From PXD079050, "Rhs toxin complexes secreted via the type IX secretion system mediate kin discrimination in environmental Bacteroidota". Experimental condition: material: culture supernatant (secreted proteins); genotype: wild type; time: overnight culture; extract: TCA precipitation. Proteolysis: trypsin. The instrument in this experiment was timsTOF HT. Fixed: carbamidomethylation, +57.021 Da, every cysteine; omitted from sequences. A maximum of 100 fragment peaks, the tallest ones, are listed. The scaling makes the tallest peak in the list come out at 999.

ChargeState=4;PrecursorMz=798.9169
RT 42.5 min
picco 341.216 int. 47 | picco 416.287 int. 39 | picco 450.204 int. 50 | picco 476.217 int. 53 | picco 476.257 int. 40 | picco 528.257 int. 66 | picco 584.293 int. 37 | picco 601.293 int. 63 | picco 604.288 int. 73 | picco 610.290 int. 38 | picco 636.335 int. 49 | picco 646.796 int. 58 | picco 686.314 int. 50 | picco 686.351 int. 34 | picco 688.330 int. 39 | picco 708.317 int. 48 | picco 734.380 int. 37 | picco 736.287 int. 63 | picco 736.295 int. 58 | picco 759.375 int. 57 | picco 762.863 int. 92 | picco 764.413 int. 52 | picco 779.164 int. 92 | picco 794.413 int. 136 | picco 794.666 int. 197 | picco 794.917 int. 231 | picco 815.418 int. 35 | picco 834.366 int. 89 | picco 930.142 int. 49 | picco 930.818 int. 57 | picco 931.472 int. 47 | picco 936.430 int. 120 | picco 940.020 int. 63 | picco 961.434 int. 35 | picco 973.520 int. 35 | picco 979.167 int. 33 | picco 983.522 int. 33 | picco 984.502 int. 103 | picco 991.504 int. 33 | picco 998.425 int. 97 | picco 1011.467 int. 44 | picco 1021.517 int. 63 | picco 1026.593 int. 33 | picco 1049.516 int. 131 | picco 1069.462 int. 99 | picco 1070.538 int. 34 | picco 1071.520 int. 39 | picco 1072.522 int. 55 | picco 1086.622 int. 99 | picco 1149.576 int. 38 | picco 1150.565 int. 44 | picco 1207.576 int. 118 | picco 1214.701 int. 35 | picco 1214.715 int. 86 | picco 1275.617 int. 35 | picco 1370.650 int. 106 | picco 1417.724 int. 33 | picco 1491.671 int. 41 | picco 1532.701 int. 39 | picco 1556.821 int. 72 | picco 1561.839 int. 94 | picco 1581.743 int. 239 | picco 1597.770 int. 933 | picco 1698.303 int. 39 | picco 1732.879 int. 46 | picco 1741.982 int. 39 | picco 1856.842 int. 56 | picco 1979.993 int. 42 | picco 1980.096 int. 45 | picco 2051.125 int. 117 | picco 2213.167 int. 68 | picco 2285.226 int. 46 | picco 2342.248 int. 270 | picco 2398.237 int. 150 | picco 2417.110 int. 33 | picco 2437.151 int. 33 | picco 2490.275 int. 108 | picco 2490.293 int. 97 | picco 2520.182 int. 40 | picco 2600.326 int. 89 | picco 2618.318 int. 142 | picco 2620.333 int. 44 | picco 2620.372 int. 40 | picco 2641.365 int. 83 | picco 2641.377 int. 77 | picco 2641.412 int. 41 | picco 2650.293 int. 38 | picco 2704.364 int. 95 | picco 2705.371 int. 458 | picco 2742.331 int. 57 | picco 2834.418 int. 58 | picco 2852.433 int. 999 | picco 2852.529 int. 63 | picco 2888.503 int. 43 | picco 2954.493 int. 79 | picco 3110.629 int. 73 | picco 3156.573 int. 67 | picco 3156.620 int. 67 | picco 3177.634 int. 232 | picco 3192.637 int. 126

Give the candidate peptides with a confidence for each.
QLVFSEM[Oxidation]GAYATHNVSNIKLENNSIIVGK (prob. 99%)

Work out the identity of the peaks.
341.216  b3
416.287  y4
686.351  b6-H2O
794.413  precursor-H2O 4+
794.666  precursor-NH3 4+
794.917  precursor-NH3 4+ M+1
834.366  b7-NH3
940.020  y17 2+
961.434  b9-H2O
973.520  y9
984.502  y27 3+
1086.622  y10
1214.715  y11
1417.724  y26-H2O 2+
1741.982  y16
1980.096  y18
2051.125  y19
2285.226  y21
2342.248  y22
2600.326  y24-H2O
2618.318  y24
2641.365  y25-CH4SO
2705.371  y25
2834.418  y26-H2O
2852.433  y26
3192.637  precursor

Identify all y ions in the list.
y4, y9, y10, y11, y16, y17, y18, y19, y21, y22, y24, y25, y26 and y27.

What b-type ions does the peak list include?
b3.